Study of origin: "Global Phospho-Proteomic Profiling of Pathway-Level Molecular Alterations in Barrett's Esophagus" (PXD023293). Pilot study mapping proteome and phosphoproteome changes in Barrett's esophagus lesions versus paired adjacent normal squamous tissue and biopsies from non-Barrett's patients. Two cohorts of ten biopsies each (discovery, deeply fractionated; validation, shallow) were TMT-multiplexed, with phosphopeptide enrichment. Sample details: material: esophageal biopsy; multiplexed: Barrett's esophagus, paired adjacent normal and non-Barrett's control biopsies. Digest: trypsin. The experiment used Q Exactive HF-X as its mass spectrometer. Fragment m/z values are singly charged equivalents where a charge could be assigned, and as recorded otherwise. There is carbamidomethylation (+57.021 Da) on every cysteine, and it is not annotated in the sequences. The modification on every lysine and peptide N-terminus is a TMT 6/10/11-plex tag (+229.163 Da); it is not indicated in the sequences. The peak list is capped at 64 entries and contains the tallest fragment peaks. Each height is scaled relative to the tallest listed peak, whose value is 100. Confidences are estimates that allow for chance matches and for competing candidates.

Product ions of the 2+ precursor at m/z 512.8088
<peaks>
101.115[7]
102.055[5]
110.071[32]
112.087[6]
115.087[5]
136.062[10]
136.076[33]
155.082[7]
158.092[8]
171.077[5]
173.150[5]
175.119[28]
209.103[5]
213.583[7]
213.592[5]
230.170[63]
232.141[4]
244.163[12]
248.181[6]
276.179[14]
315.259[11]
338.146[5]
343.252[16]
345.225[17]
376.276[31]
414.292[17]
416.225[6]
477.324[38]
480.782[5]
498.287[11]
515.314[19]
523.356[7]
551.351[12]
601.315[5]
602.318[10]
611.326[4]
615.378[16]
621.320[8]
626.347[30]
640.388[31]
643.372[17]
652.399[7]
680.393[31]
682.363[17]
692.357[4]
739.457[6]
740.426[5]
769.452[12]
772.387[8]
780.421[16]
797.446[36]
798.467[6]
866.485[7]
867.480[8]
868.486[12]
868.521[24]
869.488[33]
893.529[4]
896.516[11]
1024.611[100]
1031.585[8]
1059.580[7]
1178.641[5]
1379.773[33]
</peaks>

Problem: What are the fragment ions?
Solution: 175.119 y1 +R | 232.141 y2 +G | 345.225 y3 +L | 611.326 y5 +HE | 682.363 y6 +A | 343.252 b1 +I | 414.292 b2 +A | 551.351 b3 +H | 680.393 b4 +E | 158.092 y1-NH3 | 315.259 a1 | 523.356 a3 | 652.399 a4 | 1024.611 precursor | 338.146 internal-AHE | 102.055 imm E | 110.071 imm H | 112.087 imm R-NH3 | 230.170 cleaved tag

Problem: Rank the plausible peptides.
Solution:
#1 IAHELGR | 98%

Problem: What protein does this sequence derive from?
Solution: DnaJ homolog subfamily C member 1 (DNAJC1, Q96KC8), residues 356 to 362.

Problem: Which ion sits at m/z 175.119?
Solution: m/z 175.119 is y1: the last residue (R), charge 1+.

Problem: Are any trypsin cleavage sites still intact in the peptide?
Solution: Zero missed sites.

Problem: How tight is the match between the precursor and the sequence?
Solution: Against the calculated m/z of 512.8087, the error is +0.2 ppm.